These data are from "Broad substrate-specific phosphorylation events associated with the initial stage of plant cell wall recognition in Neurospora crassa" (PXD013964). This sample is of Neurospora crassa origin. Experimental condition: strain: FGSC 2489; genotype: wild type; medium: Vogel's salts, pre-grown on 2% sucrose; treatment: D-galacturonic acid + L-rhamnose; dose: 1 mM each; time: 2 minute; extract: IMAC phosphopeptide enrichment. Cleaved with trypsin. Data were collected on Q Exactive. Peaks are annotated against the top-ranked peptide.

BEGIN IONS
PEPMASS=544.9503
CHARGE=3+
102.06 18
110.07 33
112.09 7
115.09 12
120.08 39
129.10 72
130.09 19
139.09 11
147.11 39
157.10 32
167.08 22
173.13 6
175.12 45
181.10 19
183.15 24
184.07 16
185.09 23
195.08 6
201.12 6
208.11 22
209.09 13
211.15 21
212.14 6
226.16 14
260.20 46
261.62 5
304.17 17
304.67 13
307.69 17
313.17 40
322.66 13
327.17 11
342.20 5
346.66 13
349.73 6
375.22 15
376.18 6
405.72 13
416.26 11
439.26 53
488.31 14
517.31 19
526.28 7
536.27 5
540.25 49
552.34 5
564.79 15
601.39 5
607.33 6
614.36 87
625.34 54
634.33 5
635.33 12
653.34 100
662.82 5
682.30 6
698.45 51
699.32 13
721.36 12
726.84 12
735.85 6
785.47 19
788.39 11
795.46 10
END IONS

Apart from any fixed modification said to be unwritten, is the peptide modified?
Yes. Reportable: phosphorylation on S5.

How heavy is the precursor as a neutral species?
1631.829 Da [(m/z − 1.00728) × 3].

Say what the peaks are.
653.34: b6-H3PO4, 129.10: y1-H2O, 439.26: PLLD internal, 698.45: y6, 540.25: b5-H3PO4, 260.20: y2, 147.11: y1, 130.09: y1-NH3, 785.47: y7, 102.06: a1, 375.22: y3, 488.31: y4, 327.17: b6-H3PO4^2, 112.09: R-NH3 immonium, 349.73: y6^2, 342.20: LLD internal, 601.39: y5, 552.34: PLLDI internal

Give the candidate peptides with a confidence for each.
1. ERQGS[+79.9663]LPSPLLDIK (strong, 95%)